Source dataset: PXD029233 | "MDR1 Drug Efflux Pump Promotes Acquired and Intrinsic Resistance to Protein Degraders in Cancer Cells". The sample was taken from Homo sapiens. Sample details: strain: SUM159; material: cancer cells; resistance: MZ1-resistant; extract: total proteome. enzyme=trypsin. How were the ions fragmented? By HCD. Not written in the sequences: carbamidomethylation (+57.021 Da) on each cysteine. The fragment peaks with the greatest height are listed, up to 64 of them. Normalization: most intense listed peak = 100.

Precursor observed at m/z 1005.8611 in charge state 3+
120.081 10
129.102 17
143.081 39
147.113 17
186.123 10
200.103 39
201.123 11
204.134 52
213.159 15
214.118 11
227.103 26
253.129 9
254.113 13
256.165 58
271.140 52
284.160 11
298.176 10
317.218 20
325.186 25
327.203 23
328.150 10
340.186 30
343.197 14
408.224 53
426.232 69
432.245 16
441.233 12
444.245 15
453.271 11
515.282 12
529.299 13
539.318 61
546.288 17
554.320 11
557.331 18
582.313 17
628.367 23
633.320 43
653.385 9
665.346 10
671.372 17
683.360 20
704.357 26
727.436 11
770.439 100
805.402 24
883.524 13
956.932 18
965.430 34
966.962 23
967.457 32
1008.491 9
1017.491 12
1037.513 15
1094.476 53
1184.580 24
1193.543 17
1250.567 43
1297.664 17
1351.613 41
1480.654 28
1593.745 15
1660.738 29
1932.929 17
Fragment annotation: 147.113 y1, 204.134 y2, 317.218 y3, 432.245 y4, 546.288 y5, 633.320 y6, 704.357 y7, 805.402 y8, 965.430 y9, 1094.476 y10, 1193.543 y11, 1250.567 y12, 1351.613 y13, 1480.654 y14, 1593.745 y15, 1932.929 y18, 966.962 y18²⁺, 1017.491 y19²⁺, 143.081 b1, 256.165 b2, 343.197 b3, 444.245 b4, 557.331 b5, 671.372 b6, 770.439 b7, 883.524 b8, 129.102 y1-H2O, 186.123 y2-H2O, 1008.491 y19-H2O²⁺, 325.186 b3-H2O, 426.232 b4-H2O, 539.318 b5-H2O, 201.123 internal-LS, 213.159 internal-VL, 214.118 internal-NV, 227.103 internal-PE, 298.176 internal-VTP, 327.203 internal-LNV, 328.150 internal-TPE, 340.186 internal-PEL, 441.233 internal-TPEL, 453.271 internal-PELL, 582.313 internal-PELLE, 683.360 internal-PELLET, 967.457 y18²⁺+i
Top candidate: (carb)-VLSTLNVLVTPELLETGVECTASNDLGK
Match probability: 0.90
Other possibilities: none found
Modified residues: carbamylation on the N-terminus
Error: +4.4 ppm
Intensity explained: 76%
Cleavages seen: 25 of 27
From protein: Cell surface glycoprotein MUC18 (MCAM, P43121)
Location: 480-507
Species: Homo sapiens
Residues the ladder does not order: P11-L13